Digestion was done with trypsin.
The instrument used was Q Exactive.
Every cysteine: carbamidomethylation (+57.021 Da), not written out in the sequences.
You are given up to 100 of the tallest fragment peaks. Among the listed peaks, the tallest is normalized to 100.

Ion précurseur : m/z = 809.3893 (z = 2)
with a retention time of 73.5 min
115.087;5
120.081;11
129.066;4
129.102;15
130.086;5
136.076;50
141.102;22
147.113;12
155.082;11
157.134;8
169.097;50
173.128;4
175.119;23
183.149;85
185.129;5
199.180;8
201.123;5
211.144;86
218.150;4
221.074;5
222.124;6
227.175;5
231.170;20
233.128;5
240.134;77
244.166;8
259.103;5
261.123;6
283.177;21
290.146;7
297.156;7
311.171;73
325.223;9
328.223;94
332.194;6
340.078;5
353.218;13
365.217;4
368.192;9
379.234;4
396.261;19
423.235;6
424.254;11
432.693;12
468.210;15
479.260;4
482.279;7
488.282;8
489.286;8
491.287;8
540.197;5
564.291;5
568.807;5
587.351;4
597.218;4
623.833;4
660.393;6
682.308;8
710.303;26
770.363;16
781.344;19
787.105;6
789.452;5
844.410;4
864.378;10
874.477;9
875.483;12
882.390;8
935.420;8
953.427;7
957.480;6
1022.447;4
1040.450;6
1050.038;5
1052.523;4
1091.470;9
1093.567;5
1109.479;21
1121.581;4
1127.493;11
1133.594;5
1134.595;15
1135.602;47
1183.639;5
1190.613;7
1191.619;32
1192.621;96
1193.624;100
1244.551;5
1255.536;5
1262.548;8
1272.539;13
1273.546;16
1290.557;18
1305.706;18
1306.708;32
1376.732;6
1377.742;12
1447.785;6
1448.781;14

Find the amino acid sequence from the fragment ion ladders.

From precursor m/z 809.3893 and charge 2+, the neutral mass comes to 1616.764 Da.

y series, C-terminal residue first, counted from water plus a proton (19.018):
y2 231.170: +212.152 = possibly L/I + V
y3 328.223: +97.053 = P
y4 491.287: +163.064 = Y
MH+ minus the last y ion: 1126.48 = a gap, left open

With a proton (1.007) as the starting point, the b ladder from the N-terminus reads:
b(n) 540.197: +539.190 = a gap, left open
b(n) 597.218: +57.021 = G
b(n) 710.303: +113.085 = L/I
b(n) 781.344: +71.041 = A
b(n) 882.390: +101.046 = T
b(n) 953.427: +71.037 = A
b(n) 1040.450: +87.023 = S
b(n) 1127.493: +87.043 = S
b(n) 1290.557: +163.064 = Y
From: last b ion; to: whole peptide (MH+ - H2O); difference: 309.20 = a gap, left open

The steps fix <gap 539.190>GLATASSYP<gap 212.152>, where a mass stands for residues that they leave open. Read L as L or I.

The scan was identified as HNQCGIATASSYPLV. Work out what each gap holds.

Gap 539.190 -> HNQC[+57.0215] (539.191)
Gap 212.152 -> LV (212.152)
Peptide mass: 1616.762 Da (calculated).

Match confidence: 99%
Matched peaks:
136.076: Imm-Y
231.170: y2+
328.223: y3+
432.693: b8-H2O++
468.210: b9-H2O++
491.287: y4+
540.197: b4+
597.218: b5+
682.308: a6+
710.303: b6+
781.344: b7+
864.378: b8-H2O+
882.390: b8+
935.420: b9-H2O+
953.427: b9+
1022.447: b10-H2O+
1040.450: b10+
1109.479: b11-H2O+
1127.493: b11+
1272.539: b12-H2O+
1273.546: b12-H2O+ M+1
1290.557: b12+